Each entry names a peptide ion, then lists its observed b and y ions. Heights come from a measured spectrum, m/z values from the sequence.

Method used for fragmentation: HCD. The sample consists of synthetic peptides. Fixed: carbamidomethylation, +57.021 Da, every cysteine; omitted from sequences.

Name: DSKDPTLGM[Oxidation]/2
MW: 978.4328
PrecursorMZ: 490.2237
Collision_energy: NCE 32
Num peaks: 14
166.0532 100 y1
203.0663 4 b2
223.0747 77 y2
331.1612 8 b3
336.1588 6 y3
432.7102 3 y8(2+)
437.2065 2 y4
446.1881 28 b4
534.2592 6 y5
644.2886 10 b6
757.3727 9 b7
777.3811 6 y7
814.3941 7 b8
864.4131 2 y8

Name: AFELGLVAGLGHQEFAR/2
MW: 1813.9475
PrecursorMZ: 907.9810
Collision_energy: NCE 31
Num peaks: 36
175.1190 9 y1
219.1128 45 b2
246.1561 4 y2
348.1554 40 b3
393.2245 10 y3
461.2395 7 b4
479.2487 1 y8(2+)
507.7594 4 y9(2+)
518.2609 28 b5
522.2671 7 y4
543.2780 10 y10(2+)
592.8122 11 y11(2+)
631.3450 23 b6
649.3542 5 y12(2+)
650.3256 12 y5
677.8649 10 y13(2+)
730.4134 8 b7
734.4070 11 y14(2+)
787.3846 13 y6
798.9283 5 y15(2+)
801.4505 4 b8
844.4060 44 y7
858.4720 3 b9
872.4625 1 y16(2+)
957.4901 15 y8
971.5560 1 b10
1014.5115 74 y9
1028.5775 1 b11
1085.5487 100 y10
1165.6365 1 b12
1184.6171 56 y11
1293.6949 1 b13
1297.7012 11 y12
1354.7227 33 y13
1467.8066 6 y14
1596.8492 2 y15

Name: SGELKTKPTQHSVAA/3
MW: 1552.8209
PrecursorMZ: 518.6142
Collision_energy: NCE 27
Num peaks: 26
145.0608 7 b2
161.0921 60 y2
258.1448 2 b5(2+)
260.1605 2 y3
274.1034 15 b3
347.1925 1 y4
372.7162 2 b7(2+)
387.1874 6 b4
405.7089 7 y8(2+)
421.2425 1 b8(2+)
484.2514 1 y5
515.2824 3 b5
520.2802 3 y10(2+)
535.7957 1 b10(2+)
584.3276 6 y11(2+)
604.3251 23 b11(2+)
616.3301 6 b6
640.8697 8 y12(2+)
647.8411 68 b12(2+)
697.3754 100 b13(2+)
705.3910 3 y13(2+)
713.3577 1 y7
732.8939 40 b14(2+)
733.9017 12 y14(2+)
744.4250 4 b7
810.4105 3 y8

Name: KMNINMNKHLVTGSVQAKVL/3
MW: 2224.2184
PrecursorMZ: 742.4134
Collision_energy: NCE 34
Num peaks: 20
132.1019 31 y1
231.1703 41 y2
260.1427 28 b2
359.2653 43 y3
374.1856 19 b3
430.3024 14 y4
487.2697 28 b4
556.2786 30 b9(2+)
612.8206 72 b10(2+)
662.3549 47 b11(2+)
712.8787 15 b12(2+)
732.3531 30 b6
741.3894 24 b13(2+)
784.9055 82 b14(2+)
834.4396 100 b15(2+)
846.3961 19 b7
898.4689 56 b16(2+)
902.5306 31 y9
933.9875 42 b17(2+)
974.4910 35 b8

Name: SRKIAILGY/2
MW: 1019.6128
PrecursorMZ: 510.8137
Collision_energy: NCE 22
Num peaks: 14
182.0812 25 y1
239.1026 38 y2
244.1404 3 b2
335.2239 20 b6(2+)
352.1867 34 y3
391.7660 100 b7(2+)
420.2767 40 b8(2+)
465.2708 4 y4
485.3195 12 b4
536.3079 3 y5
556.3566 12 b5
669.4406 82 b6
782.5247 44 b7
839.5461 12 b8

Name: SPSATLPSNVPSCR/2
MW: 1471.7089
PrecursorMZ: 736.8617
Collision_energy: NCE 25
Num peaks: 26
175.1190 1 y1
185.0921 3 b2
272.1241 2 b3
335.1496 1 y2
343.1612 5 b4
422.1816 1 y3
444.2089 9 b5
458.7189 4 y8(2+)
515.2609 2 y9(2+)
519.2344 18 y4
557.2930 17 b6
601.3033 1 y11(2+)
618.3028 3 y5
644.8193 1 y12(2+)
654.3457 1 b7
693.3457 3 y13(2+)
732.3458 1 y6
741.3777 1 b8
819.3777 3 y7
855.4207 1 b9
916.4305 100 y8
954.4891 5 b10
1029.5146 12 y9
1130.5623 12 y10
1201.5994 3 y11
1288.6315 4 y12

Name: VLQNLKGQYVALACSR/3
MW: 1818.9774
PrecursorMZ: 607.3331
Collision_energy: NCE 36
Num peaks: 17
175.1190 9 y1
213.1598 14 b2
422.1816 14 y3
455.2613 4 b4
493.2188 44 y4
568.3453 7 b5
606.3028 39 y5
607.8482 36 b11(2+)
626.8270 4 y11(2+)
677.3399 100 y6
776.4083 25 y7
881.5203 11 b8
939.4717 15 y8
1044.5836 11 b9
1067.5303 8 y9
1124.5518 30 y10
1252.6467 8 y11

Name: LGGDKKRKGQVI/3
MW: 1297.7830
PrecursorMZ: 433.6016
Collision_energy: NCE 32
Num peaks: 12
132.1019 10 y1
171.1128 7 b2
231.1703 6 y2
470.7880 4 b9(2+)
478.8218 8 y8(2+)
534.8173 9 b10(2+)
536.3353 2 y9(2+)
564.8460 11 y10(2+)
584.3515 18 b11(2+)
593.3568 100 y11(2+)
700.4464 5 y6
828.5414 7 y7

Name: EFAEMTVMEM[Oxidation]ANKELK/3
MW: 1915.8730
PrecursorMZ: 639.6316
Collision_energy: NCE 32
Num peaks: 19
147.1128 100 y1
260.1969 93 y2
277.1183 21 b2
348.1554 6 b3
389.2395 7 y3
477.1980 5 b4
489.7499 15 y8(2+)
517.3344 8 y4
555.2701 42 y9(2+)
604.8043 42 y10(2+)
655.3282 81 y11(2+)
702.4145 20 y6
720.8484 57 y12(2+)
785.3697 18 y13(2+)
820.8882 33 y14(2+)
978.4924 30 y8
1109.5330 44 y9
1208.6013 10 y10
1309.6490 6 y11

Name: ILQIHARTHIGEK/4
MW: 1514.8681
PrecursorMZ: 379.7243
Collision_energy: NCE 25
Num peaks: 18
147.1128 12 y1
223.6341 1 y4(2+)
227.1754 5 b2
276.1554 1 y2
333.1768 5 y3
350.1931 6 y9(3+)
355.2340 2 b3
387.8878 5 y10(3+)
420.7379 2 y7(2+)
430.5739 10 y11(3+)
446.2609 7 y4
456.2565 88 y8(2+)
457.2615 6 b12(3+)
468.2686 100 y12(3+)
524.7859 38 y9(2+)
535.8145 2 b9(2+)
581.3280 61 y10(2+)
645.3573 21 y11(2+)